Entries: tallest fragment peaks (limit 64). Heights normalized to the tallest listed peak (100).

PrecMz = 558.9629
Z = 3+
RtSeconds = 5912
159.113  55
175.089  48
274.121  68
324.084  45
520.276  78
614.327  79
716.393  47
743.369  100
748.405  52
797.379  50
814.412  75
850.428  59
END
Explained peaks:
520.276: y4
748.405: y6 +EV
614.327: b5
743.369: b6 +E
814.412: b7 +A
797.379: b7-NH3
Candidate peptides:
- RELTNEALEVLMEK [highly likely, 90%]
Molecular formula: C71H123N19O25S
Theoretical neutral mass: 1673.8658 Da
Mass error: +0.6 ppm
Backbone bonds with an ion: 5 of 13
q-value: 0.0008
Protein match: ATP-dependent RNA helicase DHX58 (Dhx58, Q99J87)
Location: 492-505
Order not fixed by the main ion series: R1-N5, E9-V10, L11-K14

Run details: This one is from Mus musculus. Digestion of the proteins employed trypsin. Instrument used: Orbitrap Exploris 480. Fragmentation used: HCD.